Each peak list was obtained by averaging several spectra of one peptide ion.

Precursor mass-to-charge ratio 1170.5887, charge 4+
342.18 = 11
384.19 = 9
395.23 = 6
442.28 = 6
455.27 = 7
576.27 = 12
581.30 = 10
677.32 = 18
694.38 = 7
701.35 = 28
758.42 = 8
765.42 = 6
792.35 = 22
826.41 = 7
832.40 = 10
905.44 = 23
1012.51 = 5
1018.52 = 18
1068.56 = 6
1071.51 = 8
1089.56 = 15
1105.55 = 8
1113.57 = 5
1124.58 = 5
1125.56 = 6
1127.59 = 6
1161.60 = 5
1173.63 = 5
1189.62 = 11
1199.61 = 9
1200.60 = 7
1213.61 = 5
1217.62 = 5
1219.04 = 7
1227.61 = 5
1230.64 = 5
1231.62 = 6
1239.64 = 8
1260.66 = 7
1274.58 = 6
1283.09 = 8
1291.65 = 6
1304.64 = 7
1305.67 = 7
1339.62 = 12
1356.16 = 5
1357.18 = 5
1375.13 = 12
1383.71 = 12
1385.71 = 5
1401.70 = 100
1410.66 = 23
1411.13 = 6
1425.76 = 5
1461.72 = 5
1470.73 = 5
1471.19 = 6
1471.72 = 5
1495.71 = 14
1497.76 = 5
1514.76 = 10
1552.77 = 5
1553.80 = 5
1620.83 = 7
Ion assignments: 1401.70 (y13), 701.35 (y13^2+), 905.44 (y8), 792.35 (y7), 677.32 (y6), 1018.52 (y9), 1089.56 (y10), 576.27 (y5), 342.18 (internal-PML), 384.19 (internal-PSQA), 1199.61 (y11-H2O), 1304.64 (y12), 455.27 (internal-PMLL), 1200.60 (y11-NH3), 1291.65 (b24^2+), 1227.61 (y23-NH3^2+), 1497.76 (y14-NH3), 1217.62 (y11), 1356.16 (b25^2+)
Top candidate: LEVDNADEALKPGMNAWLQLNTASEPMLLIPSQALIDTGSEQR
Confidence: strong, 90%
Lower-ranked matches: none
PTMs: none | Molecular formula: C202H328N54O69S2 | Explained intensity: 48% | Backbone bonds with an ion: 11 of 42 | Protein match: Cation efflux system protein CusB (cusB, P77239) | Organism: Escherichia coli | Order taken from the database: L1-S24, P26-I30, G39-R43

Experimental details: The sample comes from Escherichia coli. Dissociation method: HCD.